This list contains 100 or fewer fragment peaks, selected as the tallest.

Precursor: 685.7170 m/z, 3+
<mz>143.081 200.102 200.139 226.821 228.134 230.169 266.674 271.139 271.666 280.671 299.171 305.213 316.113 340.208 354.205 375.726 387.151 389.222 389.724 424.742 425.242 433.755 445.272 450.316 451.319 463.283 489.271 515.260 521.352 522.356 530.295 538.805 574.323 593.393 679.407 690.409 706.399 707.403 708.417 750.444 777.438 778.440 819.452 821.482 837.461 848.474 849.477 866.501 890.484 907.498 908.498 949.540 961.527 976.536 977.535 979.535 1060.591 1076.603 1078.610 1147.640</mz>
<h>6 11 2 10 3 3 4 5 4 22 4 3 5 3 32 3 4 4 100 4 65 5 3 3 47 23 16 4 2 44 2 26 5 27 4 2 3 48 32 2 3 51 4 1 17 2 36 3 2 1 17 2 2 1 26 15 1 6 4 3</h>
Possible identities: {"(+304.21)-GTPFAAQVAAEDAAK(+304.21)": "very high, 99%"}
Modifications: a TMTpro tag on the N-terminus and a TMTpro tag on K15 | Chemical formula: C79[13C]14H149N19[15N]4O28 | Backbone bonds with an ion: 12 of 14 | Protein match: Small ribosomal subunit protein uS11 (rpsK, Q6MJ34) | Organism: Bdellovibrio bacteriovorus | Precursor neutral mass: 2054.129 Da
Matched peaks: 143.081 [internal-AA]; 200.102 [internal-AQ]; 200.139 [internal-QV-CO]; 228.134 [internal-QV]; 271.139 [internal-AAQ]; 299.171 [internal-AQV]; 305.213 [tag ion]; 316.113 [internal-AED]; 387.151 [internal-AAED]; 445.272 [b2-H2O]; 451.319 [y1]; 463.283 [b2]; 515.260 [internal-PFAAQ]; 522.356 [y2]; 593.393 [y3]; 679.407 [a4]; 690.409 [y4-H2O]; 707.403 [b4]; 708.417 [y4]; 750.444 [a5]; 778.440 [b5]; 819.452 [y5-H2O]; 821.482 [a6]; 837.461 [y5]; 849.477 [b6]; 890.484 [y6-H2O]; 908.498 [y6]; 949.540 [a7]; 961.527 [y7-H2O]; 977.535 [b7]; 979.535 [y7]; 1060.591 [y8-H2O]; 1076.603 [b8]; 1078.610 [y8]; 1147.640 [b9]

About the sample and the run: Sample: Bdellovibrio bacteriovorus HD100. Experimental condition: strain: HD100 and K-12 MG1655; material: cell pellet; genotype: wild type; medium: Ca/HEPES buffer. The enzyme used for digestion was trypsin. Acquisition instrument: Orbitrap Fusion Lumos.